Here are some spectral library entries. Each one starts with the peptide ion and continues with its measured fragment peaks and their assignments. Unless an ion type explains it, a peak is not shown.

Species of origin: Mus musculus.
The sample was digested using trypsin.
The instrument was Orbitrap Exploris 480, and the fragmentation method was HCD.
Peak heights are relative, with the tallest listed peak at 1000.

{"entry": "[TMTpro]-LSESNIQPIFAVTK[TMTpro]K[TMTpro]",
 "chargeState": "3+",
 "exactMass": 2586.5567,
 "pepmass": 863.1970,
 "mz": [101.072, 120.081, 183.149, 202.083, 211.144, 242.150, 305.214, 339.203, 358.213, 390.303, 418.299, 429.250, 451.320, 487.320, 492.840, 505.331, 542.373, 577.892, 606.380, 634.375, 651.427, 703.397, 721.407, 756.497, 807.456, 812.015, 817.441, 835.451, 883.625, 920.540, 948.535, 984.673, 1048.598, 1076.594, 1083.742, 1154.779, 1286.732, 1301.847, 1511.985],
 "ab": [118, 44, 149, 61, 93, 39, 213, 39, 82, 94, 306, 85, 281, 32, 43, 160, 44, 41, 47, 247, 78, 86, 187, 154, 78, 38, 81, 1000, 115, 113, 409, 249, 61, 494, 120, 127, 34, 133, 179],
 "label": ["imm. Q", "imm. F", "internal PI-CO", "internal SN", "internal PI", "internal IQ", "cleaved tag", "internal IQP", "internal PIF", "a(1)+", "b(1)+", "internal PIFA", "y(1)+", "b(2)-H2O+", "y(3)++", "b(2)+", "y(4)++", "y(5)++", "a(3)+", "b(3)+", "y(6)++", "b(4)-H2O+", "b(4)+", "y(8)++", "a(5)+", "y(9)-NH3++", "b(5)-H2O+", "b(5)+", "y(2)+", "a(6)+", "b(6)+", "y(3)+", "a(7)+", "b(7)+", "y(4)+", "y(5)+", "b(9)+", "y(6)+", "y(8)+"]}
How sure: near certain

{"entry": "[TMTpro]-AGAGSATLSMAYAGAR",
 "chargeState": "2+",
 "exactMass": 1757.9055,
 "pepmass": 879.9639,
 "mz": [112.087, 136.076, 158.093, 175.119, 286.151, 303.178, 305.214, 348.257, 357.189, 374.216, 376.252, 433.273, 476.315, 504.311, 520.253, 537.279, 561.332, 608.317, 620.371, 648.367, 719.403, 739.358, 802.441, 820.451, 826.389, 870.961, 933.535, 939.474, 1002.557, 1020.570, 1022.511, 1040.521, 1111.558, 1198.588, 1222.645, 1255.612, 1326.650, 1383.670],
 "ab": [145, 224, 280, 1000, 223, 171, 561, 412, 130, 283, 562, 300, 219, 310, 69, 211, 189, 262, 118, 212, 323, 162, 203, 279, 320, 315, 139, 224, 302, 206, 66, 190, 303, 248, 175, 580, 255, 893],
 "label": ["imm. R-NH3", "imm. Y", "y(1)-NH3+", "y(1)+", "y(3)-NH3+", "y(3)+", "cleaved tag", "a(1)+", "y(4)-NH3+", "y(4)+", "b(1)+", "b(2)+", "a(3)+", "b(3)+", "y(5)-NH3+", "y(5)+", "b(4)+", "y(6)+", "a(5)+", "b(5)+", "b(6)+", "y(7)+", "b(7)-H2O+", "b(7)+", "y(8)+", "precursor-H2O++", "b(8)+", "y(9)+", "b(9)-H2O+", "b(9)+", "y(10)-H2O+", "y(10)+", "y(11)+", "y(12)+", "b(11)+", "y(13)+", "y(14)+", "y(15)+"]}
How sure: near certain

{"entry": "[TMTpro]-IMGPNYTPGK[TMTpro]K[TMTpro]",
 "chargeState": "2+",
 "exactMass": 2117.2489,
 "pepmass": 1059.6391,
 "mz": [212.103, 305.214, 390.304, 418.299, 451.321, 521.345, 549.340, 569.876, 587.386, 606.362, 785.470, 789.462, 817.458, 834.477, 850.985, 883.623, 940.645, 952.527, 980.522, 1037.699, 1051.118, 1053.575, 1063.558, 1081.570, 1138.747, 1301.811, 1512.912, 1569.927, 1700.967],
 "ab": [25, 324, 352, 721, 179, 37, 353, 30, 53, 229, 40, 43, 148, 30, 31, 54, 83, 120, 164, 1000, 34, 39, 33, 207, 145, 65, 74, 80, 80],
 "label": ["internal PN", "cleaved tag", "a(1)+", "b(1)+", "y(1)+", "a(2)+", "b(2)+", "y(5)++", "internal PGK[TMTpro]", "b(3)+", "y(9)++", "a(5)+", "b(5)+", "b(10)++", "y(10)++", "y(2)+", "y(3)+", "a(6)+", "b(6)+", "y(4)+", "precursor-NH3++", "a(7)+", "b(7)-H2O+", "b(7)+", "y(5)+", "y(6)+", "y(8)+", "y(9)+", "y(10)+"]}
How sure: near certain

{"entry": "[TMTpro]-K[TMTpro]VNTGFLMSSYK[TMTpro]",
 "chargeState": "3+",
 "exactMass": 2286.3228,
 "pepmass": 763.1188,
 "mz": [120.081, 136.076, 305.215, 369.263, 418.798, 451.321, 475.819, 526.343, 554.854, 614.389, 628.388, 684.931, 701.418, 737.524, 750.451, 788.451, 919.491, 1032.576, 1236.665, 1255.769],
 "ab": [152, 183, 499, 147, 74, 1000, 122, 145, 525, 691, 808, 569, 311, 132, 106, 482, 280, 124, 77, 87],
 "label": ["imm. F", "imm. Y", "cleaved tag", "b(1)++", "b(2)++", "y(1)+", "b(3)++", "b(4)++", "b(5)++", "y(2)+", "b(6)++", "b(7)++", "y(3)+", "b(1)+", "b(8)++", "y(4)+", "y(5)+", "y(6)+", "y(8)+", "b(6)+"]}
How sure: near certain